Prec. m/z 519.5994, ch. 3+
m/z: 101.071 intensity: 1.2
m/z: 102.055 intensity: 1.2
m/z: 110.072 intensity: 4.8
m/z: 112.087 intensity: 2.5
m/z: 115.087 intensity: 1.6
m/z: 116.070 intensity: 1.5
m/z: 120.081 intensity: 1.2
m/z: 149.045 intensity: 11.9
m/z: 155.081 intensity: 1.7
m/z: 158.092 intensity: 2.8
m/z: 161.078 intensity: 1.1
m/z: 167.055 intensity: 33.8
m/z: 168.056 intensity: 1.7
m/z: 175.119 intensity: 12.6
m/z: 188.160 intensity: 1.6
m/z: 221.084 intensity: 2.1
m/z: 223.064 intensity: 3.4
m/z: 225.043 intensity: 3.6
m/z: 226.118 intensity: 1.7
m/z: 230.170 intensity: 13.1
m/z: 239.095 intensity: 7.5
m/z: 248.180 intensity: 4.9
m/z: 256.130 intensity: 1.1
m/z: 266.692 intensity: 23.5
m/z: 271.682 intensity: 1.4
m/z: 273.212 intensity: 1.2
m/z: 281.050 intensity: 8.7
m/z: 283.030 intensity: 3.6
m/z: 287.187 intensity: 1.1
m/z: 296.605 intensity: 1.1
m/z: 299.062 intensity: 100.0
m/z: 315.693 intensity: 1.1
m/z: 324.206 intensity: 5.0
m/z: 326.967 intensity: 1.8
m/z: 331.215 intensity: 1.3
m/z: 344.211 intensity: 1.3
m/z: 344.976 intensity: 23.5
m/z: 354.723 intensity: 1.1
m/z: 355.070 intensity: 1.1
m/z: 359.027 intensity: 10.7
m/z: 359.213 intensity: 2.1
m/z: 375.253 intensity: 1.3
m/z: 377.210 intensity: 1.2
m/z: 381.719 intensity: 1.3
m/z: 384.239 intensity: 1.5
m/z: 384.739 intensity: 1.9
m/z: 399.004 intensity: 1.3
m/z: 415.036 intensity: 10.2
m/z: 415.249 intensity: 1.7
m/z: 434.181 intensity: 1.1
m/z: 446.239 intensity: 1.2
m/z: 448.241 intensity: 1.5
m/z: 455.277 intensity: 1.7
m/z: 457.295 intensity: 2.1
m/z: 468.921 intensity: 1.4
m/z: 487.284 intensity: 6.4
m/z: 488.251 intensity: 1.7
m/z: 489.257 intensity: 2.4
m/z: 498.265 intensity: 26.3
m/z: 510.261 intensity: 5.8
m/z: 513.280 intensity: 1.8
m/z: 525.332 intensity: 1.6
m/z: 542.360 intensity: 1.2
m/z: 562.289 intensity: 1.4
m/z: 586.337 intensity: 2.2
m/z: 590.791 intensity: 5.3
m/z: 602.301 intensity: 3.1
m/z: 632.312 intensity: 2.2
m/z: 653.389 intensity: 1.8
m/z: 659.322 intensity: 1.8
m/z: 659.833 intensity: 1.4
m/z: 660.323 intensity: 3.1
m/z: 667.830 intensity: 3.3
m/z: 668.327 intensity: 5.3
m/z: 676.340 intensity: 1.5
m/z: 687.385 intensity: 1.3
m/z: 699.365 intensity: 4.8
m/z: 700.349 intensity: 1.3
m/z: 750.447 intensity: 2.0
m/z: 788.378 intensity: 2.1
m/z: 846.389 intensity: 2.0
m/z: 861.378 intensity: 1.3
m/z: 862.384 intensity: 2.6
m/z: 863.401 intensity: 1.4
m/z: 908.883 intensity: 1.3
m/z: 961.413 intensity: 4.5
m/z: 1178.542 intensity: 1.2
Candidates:
1. (+229.16)-M(+15.99)GMTEDDK(+229.16)R | 0.85
2. something unlisted | 0.15
PTMs: a TMT 6/10/11-plex tag on the N-terminus, oxidation on M1 and a TMT 6/10/11-plex tag on K8 | Monoisotopic mass: 1555.7740 Da | Explained intensity: 24% | Cleavages seen: 7 of 8 | Protein match: Vav guanine nucleotide exchange factor 2 (VAV2, A0A8V1AAH7) | Protein positions: 287-295 | Neutral mass: 1555.776 Da | Order not shown by the fragments: M3-T4
Labelled peaks:
102.055,E immonium
112.087,R-NH3 immonium
158.092,y1-NH3
175.119,y1
230.170,cleaved tag
266.692,y2^2+
315.693,y3-NH3^2+
324.206,y3^2+
377.210,b1
381.719,y4^2+
446.239,y5^2+
488.251,y6-NH3^2+
498.265,p-CH4SO^3+
562.289,y7^2+
590.791,y8^2+
846.389,b6-CH4SO
961.413,b7-CH4SO

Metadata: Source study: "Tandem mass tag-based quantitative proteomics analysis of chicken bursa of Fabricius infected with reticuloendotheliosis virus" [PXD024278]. The sample originates from Gallus gallus. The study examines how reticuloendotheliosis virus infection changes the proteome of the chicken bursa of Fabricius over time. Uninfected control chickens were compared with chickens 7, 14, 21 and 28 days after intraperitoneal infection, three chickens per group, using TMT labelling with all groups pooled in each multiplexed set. Sample conditions: strain: specific-pathogen-free chicken; material: bursa of Fabricius; fraction: 5. Cleaved with trypsin. For these measurements the instrument was Q Exactive Plus and fragmentation was done by HCD.